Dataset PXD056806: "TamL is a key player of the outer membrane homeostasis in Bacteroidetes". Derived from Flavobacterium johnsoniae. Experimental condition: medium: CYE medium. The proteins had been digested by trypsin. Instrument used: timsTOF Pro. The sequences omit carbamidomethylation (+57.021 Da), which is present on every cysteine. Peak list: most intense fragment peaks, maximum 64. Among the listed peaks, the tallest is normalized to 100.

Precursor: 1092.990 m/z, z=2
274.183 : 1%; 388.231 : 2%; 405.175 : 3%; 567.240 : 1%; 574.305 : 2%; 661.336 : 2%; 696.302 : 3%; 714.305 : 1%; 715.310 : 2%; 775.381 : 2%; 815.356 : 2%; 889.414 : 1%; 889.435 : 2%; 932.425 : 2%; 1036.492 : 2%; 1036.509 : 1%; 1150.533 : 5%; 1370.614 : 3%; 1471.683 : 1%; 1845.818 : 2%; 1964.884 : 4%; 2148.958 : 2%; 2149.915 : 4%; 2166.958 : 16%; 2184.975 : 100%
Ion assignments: {"274.183": "y2", "388.231": "y3", "405.175": "b4-H2O", "567.240": "b6", "574.305": "y4", "661.336": "y5", "696.302": "b7-H2O", "714.305": "b7", "775.381": "y6", "815.356": "b8", "889.435": "y7", "932.425": "y16^2", "1036.492": "y8", "1150.533": "y9", "1370.614": "y11", "1471.683": "y12", "1845.818": "y16-H2O", "1964.884": "y17", "2184.975": "precursor"}
Putative peptide: GYTTGSFTGYNFNNSWNVR
Posterior probability: 0.99
Close rivals: none
Mods: none | Elemental formula: C98H133N27O31 | Calculated mass: 2183.9661 Da | Share of listed intensity explained: 84% | Backbone bonds with an ion: 13 of 18 | From protein: Cell wall anchor protein (SAMN05444388_104288, A0A1M5MSK1) | Position in protein: 320-338